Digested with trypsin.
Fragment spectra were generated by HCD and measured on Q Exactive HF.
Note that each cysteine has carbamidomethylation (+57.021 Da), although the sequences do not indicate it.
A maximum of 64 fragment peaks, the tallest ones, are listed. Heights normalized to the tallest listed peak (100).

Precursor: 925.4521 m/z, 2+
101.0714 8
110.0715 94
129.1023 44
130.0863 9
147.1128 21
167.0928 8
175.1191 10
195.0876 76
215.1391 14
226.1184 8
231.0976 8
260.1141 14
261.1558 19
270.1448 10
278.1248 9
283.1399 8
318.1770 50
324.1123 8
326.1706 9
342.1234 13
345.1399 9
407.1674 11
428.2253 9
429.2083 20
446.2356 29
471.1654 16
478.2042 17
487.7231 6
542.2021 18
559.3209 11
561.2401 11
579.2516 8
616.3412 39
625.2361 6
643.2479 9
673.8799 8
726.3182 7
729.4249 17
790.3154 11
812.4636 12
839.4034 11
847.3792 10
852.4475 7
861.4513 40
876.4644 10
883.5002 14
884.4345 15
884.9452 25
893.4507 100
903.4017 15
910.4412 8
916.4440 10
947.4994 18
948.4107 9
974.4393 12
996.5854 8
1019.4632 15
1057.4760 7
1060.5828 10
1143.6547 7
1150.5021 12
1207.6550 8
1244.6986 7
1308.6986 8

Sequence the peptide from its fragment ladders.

The 2+ precursor ion, m/z 925.4521, has neutral mass 1848.890 Da.

Series: y; read from: C-terminus; start: water plus a proton (19.018):
y1 147.1128: +128.0950 = K
y2 261.1558: +114.0430 = N
y3 318.1770: +57.0212 = G
y4 446.2356: +128.0586 = Q
y5 559.3209: +113.0853 = L/I
y6 616.3412: +57.0203 = G
y7 729.4249: +113.0837 = L/I
y8 876.4644: +147.0395 = M(+15.99)
y9 947.4994: +71.0350 = A
y10 1060.5828: +113.0834 = L/I
y11 1207.6550: +147.0722 = F
y12 1308.6986: +101.0436 = T
Remainder from the last y ion to MH+: 541.20 = a gap that this step does not resolve

b ladder from the N-terminus, baseline proton = 1.007:
b2 195.0876: +194.0803 = perhaps G + H (order unknown)
b3 342.1234: +147.0358 = M(+15.99)
b4 471.1654: +129.0420 = E
b5 542.2021: +71.0367 = A
b6 643.2479: +101.0458 = T
b7 790.3154: +147.0675 = F
b8 903.4017: +113.0863 = L/I
b9 974.4393: +71.0376 = A

Combined: {194.0803}M[+15.9949]EATFLAM[+15.9949]LGLQGNK. These steps give only the mass of each gap. I and L are not distinguished.

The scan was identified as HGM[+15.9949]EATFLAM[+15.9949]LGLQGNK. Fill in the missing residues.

194.0803 = HG (calculated 194.080)
Calculated mass 1848.886 Da; observed 1848.890 Da.

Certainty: 0.99
Assigned peaks:
101.07 imm. Q
110.07 imm. H
129.10 y1-H2O+
130.09 y1-NH3+
147.11 y1+
167.09 a2+
195.09 b2+
261.16 y2+
278.12 b3-CH4SO+
318.18 y3+
324.11 b3-H2O+
342.12 b3+
407.17 b4-CH4SO+
428.23 y4-H2O+
429.21 y4-NH3+
446.24 y4+
471.17 b4+
478.20 b5-CH4SO+
487.72 b9++
542.20 b5+
559.32 y5+
561.24 b10++
579.25 b6-CH4SO+
616.34 y6+
625.24 b6-H2O+
643.25 b6+
726.32 b7-CH4SO+
729.42 y7+
790.32 b7+
812.46 y8-CH4SO+
839.40 b8-CH4SO+
876.46 y8+
883.50 y9-CH4SO+
893.45 precursor-CH4SO++
903.40 b8+
910.44 b9-CH4SO+
916.44 precursor-H2O++
947.50 y9+
974.44 b9+
996.59 y10-CH4SO+
1057.48 b10-CH4SO+
1060.58 y10+
1143.65 y11-CH4SO+
1207.66 y11+
1244.70 y12-CH4SO+
1308.70 y12+